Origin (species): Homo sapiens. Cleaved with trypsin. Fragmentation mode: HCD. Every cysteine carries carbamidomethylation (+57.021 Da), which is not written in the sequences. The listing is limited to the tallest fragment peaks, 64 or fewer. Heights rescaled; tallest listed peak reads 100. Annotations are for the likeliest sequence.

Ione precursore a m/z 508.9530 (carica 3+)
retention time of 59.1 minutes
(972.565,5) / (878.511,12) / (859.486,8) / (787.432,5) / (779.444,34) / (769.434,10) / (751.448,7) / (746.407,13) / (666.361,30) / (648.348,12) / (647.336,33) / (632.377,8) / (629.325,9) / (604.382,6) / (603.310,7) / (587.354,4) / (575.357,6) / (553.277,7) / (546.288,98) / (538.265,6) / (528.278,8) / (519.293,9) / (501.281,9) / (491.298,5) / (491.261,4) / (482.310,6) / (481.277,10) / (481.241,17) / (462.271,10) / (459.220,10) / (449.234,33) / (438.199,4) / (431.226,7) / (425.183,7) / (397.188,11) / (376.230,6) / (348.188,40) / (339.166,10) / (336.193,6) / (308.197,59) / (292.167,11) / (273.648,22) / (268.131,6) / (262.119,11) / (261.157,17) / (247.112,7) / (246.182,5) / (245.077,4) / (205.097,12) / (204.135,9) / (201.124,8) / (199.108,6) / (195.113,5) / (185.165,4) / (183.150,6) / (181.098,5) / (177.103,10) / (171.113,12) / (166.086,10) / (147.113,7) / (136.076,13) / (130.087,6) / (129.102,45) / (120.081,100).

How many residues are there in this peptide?
It contains 15 residues.

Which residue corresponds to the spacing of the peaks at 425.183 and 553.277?
A residue mass of 128.095, that of lysine (K), matches the observed gap of 128.094.

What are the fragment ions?
y1 at 147.113, y2 at 204.135, y3 at 261.157, y4 at 348.188, y5 at 449.234, y6 at 546.288, y6 2+ at 273.648, y7 at 647.336, y8 at 746.407, y9 at 859.486, y10 at 972.565, y12 2+ at 632.377, b2 at 205.097, b3 at 262.119, b4 at 425.183, b5 at 553.277, b6 at 666.361, b7 at 779.444, b8 at 878.511, y1-H2O at 129.102, y1-NH3 at 130.087, y4-NH3 2+ at 166.086, y5-H2O at 431.226, y6-H2O at 528.278, y7-H2O at 629.325, b6-H2O at 648.348, b9-H2O 2+ at 481.277, a2 at 177.103, a4 at 397.188, a7 at 751.448, int. TP-CO at 171.113, int. TP-H2O at 181.098, int. TP at 199.108, int. VT at 201.124, int. YK at 292.167, int. GYKL at 462.271, imm(F) at 120.081, imm(Y) at 136.076

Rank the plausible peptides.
{"FGGYKLLVTPTSGGK": "almost certain, 99%"}

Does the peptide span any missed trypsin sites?
1, on the C-terminal side of K5.